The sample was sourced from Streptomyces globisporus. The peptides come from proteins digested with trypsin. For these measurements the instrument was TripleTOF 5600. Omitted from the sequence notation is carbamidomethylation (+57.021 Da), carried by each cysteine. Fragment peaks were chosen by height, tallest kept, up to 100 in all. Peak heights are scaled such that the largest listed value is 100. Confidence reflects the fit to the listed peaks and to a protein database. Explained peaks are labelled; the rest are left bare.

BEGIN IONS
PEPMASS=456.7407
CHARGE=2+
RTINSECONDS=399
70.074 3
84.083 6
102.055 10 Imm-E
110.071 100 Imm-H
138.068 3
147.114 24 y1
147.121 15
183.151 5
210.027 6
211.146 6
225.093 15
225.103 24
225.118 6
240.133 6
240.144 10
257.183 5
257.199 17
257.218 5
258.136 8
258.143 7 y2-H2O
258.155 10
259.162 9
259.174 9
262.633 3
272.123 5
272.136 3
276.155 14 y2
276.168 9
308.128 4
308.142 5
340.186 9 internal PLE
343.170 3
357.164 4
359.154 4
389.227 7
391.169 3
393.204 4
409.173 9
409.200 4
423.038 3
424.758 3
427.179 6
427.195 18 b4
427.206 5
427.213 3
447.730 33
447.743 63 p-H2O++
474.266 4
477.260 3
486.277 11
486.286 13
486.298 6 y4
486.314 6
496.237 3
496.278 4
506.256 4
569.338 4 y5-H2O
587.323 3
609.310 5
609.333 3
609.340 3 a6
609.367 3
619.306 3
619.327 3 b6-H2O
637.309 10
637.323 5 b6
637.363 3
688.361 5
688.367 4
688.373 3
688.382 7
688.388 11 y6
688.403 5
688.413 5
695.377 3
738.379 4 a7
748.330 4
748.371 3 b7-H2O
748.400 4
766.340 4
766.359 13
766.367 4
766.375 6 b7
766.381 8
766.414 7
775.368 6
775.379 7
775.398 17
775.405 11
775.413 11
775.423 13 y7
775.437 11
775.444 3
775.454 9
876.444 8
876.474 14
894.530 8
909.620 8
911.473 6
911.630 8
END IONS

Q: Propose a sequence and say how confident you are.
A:
1) HSTTPLEK 0.98

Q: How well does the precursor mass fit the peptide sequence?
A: The calculated m/z comes out at 456.7429, for an error of -4.8 ppm.

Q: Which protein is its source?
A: ATP-dependent Clp protease proteolytic subunit (clpP, A0ABM9GT19), residues 178 to 185.

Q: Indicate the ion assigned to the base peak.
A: Peak at m/z 110.071, assigned Imm-H: the immonium ion of histidine.